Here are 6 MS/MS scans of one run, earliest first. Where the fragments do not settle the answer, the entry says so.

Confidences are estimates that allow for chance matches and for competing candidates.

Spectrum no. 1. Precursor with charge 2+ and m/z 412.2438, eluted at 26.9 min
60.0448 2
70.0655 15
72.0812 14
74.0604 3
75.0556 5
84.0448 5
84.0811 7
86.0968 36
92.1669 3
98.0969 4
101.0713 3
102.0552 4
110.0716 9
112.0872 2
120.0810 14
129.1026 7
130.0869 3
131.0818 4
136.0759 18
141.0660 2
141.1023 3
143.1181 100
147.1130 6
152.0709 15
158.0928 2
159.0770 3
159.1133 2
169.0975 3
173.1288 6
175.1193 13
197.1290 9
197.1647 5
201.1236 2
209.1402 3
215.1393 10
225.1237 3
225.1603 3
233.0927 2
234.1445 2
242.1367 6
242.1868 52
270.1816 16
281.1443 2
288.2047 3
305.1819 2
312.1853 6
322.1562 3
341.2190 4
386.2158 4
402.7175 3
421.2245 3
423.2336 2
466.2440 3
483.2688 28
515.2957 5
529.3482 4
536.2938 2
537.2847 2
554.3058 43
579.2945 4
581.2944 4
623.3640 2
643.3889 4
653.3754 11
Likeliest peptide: (+57.02)-IVAPPGGR
Match probability: 0.80
Could also be: other (confidence 0.20)
Annotated peaks: 175.1193 (y1+), 386.2158 (y4+), 483.2688 (y5+), 242.1367 (y5++), 554.3058 (y6+), 653.3754 (y7+), 270.1816 (b2+), 341.2190 (b3+), 158.0928 (y1-NH3+), 466.2440 (y5-NH3+), 537.2847 (y6-NH3+), 143.1181 (a1+), 242.1868 (a2+), 141.1023 (AP-CO internal), 169.0975 (AP internal), 70.0655 (immonium P), 72.0812 (immonium V), 86.0968 (immonium L/I), 112.0872 (immonium R-NH3)

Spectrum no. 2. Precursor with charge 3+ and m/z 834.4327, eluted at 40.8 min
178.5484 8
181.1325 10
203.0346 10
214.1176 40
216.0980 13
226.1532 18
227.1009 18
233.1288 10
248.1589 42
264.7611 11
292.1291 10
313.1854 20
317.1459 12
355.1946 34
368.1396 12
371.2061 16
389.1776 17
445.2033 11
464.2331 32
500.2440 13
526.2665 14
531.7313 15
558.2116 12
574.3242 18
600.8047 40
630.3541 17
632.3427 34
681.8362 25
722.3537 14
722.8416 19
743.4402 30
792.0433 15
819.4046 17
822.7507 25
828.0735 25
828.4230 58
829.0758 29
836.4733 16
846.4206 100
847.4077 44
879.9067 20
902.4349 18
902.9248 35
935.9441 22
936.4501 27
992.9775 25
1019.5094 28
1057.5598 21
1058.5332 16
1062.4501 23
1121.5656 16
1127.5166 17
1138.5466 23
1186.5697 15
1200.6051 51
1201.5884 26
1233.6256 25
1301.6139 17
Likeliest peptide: KPYQLIAQDN(+0.98)EPEKPVADSETK
Match probability: 0.75
Could also be: KPYQLIAQ(+0.98)DNEPEKPVADSETK (confidence 0.10); other (confidence 0.15)
Positional isomers that this scan does not fully resolve.
Protein's organism: Mus musculus
Annotated peaks (first sequence): 248.1589 (y2+), 464.2331 (y4+), 846.4206 (y8+), 1200.6051 (y11+), 600.8047 (y11++), 722.8416 (y13++), 879.9067 (y16++), 936.4501 (y17++), 992.9775 (y18++), 1138.5466 (y20++), 226.1532 (b2+), 630.3541 (b5+), 743.4402 (b6+), 1057.5598 (b9+), 1301.6139 (b11+), 828.4230 (b14++), 1019.5094 (b18++), 317.1459 (y6-NH3++), 371.2061 (b3-H2O+), 500.2440 (b4-NH3+), 819.4046 (b14-H2O++), 227.1009 (EP internal), 292.1291 (YQ internal), 313.1854 (IAQ internal), 355.1946 (PEK internal), 389.1776 (PYQ internal)

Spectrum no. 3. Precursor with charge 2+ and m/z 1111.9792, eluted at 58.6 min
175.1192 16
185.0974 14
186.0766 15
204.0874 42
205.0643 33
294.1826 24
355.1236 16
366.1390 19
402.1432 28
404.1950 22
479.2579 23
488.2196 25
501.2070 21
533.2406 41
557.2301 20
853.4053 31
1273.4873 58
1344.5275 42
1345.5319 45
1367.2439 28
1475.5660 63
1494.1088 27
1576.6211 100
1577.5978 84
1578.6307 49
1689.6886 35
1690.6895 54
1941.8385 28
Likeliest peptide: GM(+15.99)SQLITMAC(+57.02)GSC(+57.02)SNENAFK with an M+1 precursor
Match probability: 0.90
Calculated mass: 2220.9272 Da; Protein's organism: Mus musculus; Order taken from the database: G1-M2, S3-L5, G11-E16, N17-A18, F19-K20
Annotated peaks: 294.1826 (y2+), 479.2579 (y4+), 557.2301 (y10++), 1273.4873 (y11+), 1344.5275 (y12+), 1475.5660 (y13+), 1576.6211 (y14+), 1689.6886 (y15+), 205.0643 (b2+), 533.2406 (b5+), 402.1432 (b4-H2O+), 1345.5319 (y12+ isotope), 1690.6895 (y15+ isotope)

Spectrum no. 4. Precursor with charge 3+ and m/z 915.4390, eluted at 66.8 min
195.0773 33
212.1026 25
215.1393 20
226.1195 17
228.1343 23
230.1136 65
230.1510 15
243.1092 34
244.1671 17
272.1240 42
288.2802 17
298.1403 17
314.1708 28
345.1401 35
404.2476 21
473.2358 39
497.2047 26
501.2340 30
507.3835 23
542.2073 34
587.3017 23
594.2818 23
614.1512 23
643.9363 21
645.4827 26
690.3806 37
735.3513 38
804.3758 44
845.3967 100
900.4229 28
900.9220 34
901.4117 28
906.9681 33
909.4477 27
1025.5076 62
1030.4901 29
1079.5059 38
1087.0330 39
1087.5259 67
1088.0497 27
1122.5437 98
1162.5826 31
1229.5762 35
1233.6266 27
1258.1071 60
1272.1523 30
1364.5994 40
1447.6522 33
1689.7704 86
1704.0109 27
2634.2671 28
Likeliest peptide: TQDGVALEIQPLN(+0.98)SQEGLDSEDKEK
Match probability: 0.80
Could also be: TQDGVALEIQPLNSQ(+0.98)EGLDSEDKEK (confidence 0.05); other (confidence 0.15)
Positional isomers that this scan does not fully resolve.
Protein's organism: Mus musculus
Annotated peaks (first sequence): 404.2476 (y3+), 735.3513 (y6+), 1364.5994 (y12+), 1689.7704 (y15+), 845.3967 (y15++), 1030.4901 (y18++), 1087.0330 (y19++), 1122.5437 (y20++), 1258.1071 (y23++), 230.1136 (b2+), 345.1401 (b3+), 501.2340 (b5+), 473.2358 (y8-H2O++), 900.4229 (y16-H2O++), 900.9220 (y16-NH3++), 212.1026 (b2-H2O+), 909.4477 (precursor-H2O+++), 226.1195 (QP internal), 228.1343 (GVA internal), 272.1240 (DGV internal), 314.1708 (ALE internal), 1087.5259 (y19++ isotope)

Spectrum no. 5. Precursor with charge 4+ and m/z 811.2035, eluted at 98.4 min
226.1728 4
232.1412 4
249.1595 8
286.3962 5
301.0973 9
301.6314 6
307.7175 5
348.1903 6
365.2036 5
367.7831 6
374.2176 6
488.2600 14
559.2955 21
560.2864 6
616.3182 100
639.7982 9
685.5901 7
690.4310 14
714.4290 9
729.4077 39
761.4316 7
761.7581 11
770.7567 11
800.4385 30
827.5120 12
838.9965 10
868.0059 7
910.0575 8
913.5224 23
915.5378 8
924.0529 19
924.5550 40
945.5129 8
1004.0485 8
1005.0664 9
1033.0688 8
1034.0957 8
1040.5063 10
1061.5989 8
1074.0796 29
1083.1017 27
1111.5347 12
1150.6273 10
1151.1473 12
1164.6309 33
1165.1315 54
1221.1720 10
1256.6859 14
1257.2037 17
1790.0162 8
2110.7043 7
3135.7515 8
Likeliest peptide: RPLSFLLPTVVRPAEGLC(+57.02)GTYLALGANGAAR with an M+1 precursor
Match probability: 0.99
Calculated mass: 3239.7601 Da; Protein's organism: Mus musculus; Order taken from the database: R1-L6, T9-R12, P13-E15, G16-L17, C18-T20, G28-R31
Annotated peaks: 374.2176 (y4+), 488.2600 (y5+), 559.2955 (y6+), 616.3182 (y7+), 729.4077 (y8+), 365.2036 (y8++), 800.4385 (y9+), 913.5224 (y10+), 714.4290 (b6+), 827.5120 (b7+), 924.5550 (b8+), 690.4310 (b12++), 838.9965 (b15++), 924.0529 (b17++), 1083.1017 (b20++), 1164.6309 (b21++), 1221.1720 (b22++), 1256.6859 (b23++), 915.5378 (b17-NH3++), 1074.0796 (b20-H2O++), 348.1903 (LSF internal), 1165.1315 (b21++ isotope)

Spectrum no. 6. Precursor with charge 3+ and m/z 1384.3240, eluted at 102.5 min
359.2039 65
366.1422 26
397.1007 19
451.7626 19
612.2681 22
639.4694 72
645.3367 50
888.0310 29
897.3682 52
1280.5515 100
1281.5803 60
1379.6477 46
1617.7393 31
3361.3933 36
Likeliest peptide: M(+15.99)YTDIQEPMLNAAQEQFGGNPFASLVSSSSSAEGTQPSR with an M+2 precursor
Match probability: 0.45
Could also be: M(+15.99)YTDIQEPMLNAAQEQFGGN(+0.98)PFASLVSSSSSAEGTQPSR with an M+1 precursor (confidence 0.05); M(+15.99)YTDIQEPMLN(+0.98)AAQEQFGGNPFASLVSSSSSAEGTQPSR with an M+1 precursor (confidence 0.05); other (confidence 0.45)
Deamidation and a 13C precursor both add about 1 Da.
Annotated peaks (first sequence): 359.2039 (y3+), 645.3367 (y6+), 1280.5515 (y13+), 1379.6477 (y14+), 897.3682 (b7+), 1617.7393 (y32-H2O++)

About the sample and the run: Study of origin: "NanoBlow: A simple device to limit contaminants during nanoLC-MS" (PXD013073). The sample was sourced from Mus musculus. The study tests a simple gas-curtain device (NanoBlow) that keeps contaminant ions out of the mass spectrometer inlet during nanoLC-MS. A mouse brain tryptic digest was injected repeatedly at two peptide loads to follow contaminant build-up and peptide identifications over many injections. Sample conditions: material: brain tryptic digest; dose: 100 ng peptide injected. The proteins underwent trypsin digestion. The instrument in this experiment was Q Exactive; ions were fragmented by HCD.